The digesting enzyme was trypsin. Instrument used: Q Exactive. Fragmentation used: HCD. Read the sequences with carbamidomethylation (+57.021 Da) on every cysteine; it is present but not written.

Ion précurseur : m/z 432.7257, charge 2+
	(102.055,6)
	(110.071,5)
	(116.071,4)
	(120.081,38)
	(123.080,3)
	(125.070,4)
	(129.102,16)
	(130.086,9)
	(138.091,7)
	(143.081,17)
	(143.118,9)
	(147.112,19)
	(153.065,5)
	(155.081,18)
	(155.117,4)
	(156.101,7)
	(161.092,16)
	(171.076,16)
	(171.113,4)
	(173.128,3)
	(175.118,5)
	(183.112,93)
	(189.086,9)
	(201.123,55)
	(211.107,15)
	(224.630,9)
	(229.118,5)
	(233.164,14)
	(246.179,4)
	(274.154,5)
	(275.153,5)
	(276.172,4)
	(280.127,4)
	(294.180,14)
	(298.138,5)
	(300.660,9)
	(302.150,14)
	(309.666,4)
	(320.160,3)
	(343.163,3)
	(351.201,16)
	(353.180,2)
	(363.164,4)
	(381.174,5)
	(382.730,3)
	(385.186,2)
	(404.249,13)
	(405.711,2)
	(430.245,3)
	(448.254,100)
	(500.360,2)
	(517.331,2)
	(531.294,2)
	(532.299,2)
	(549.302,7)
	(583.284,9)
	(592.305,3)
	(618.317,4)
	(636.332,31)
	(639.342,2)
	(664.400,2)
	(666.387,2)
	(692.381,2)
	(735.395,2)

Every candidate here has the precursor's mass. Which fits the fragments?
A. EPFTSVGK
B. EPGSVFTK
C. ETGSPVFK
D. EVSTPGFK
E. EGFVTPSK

D, EVSTPGFK.

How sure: 99%
Ion assignments: 102.055 [a1], 120.081 [imm. F], 129.102 [y1-18], 130.086 [y1-17], 147.112 [y1], 155.081 [int. PG], 161.092 [int. ST-28], 171.076 [int. ST-18], 189.086 [int. ST], 201.123 [a2], 211.107 [b2-18], 224.630 [y4^2], 229.118 [b2], 275.153 [y5^2], 294.180 [y2], 298.138 [b3-18], 302.150 [int. PGF], 309.666 [y6-18^2], 351.201 [y3], 430.245 [y4-18], 448.254 [y4], 531.294 [y5-18], 549.302 [y5], 618.317 [y6-18], 636.332 [y6], 735.395 [y7]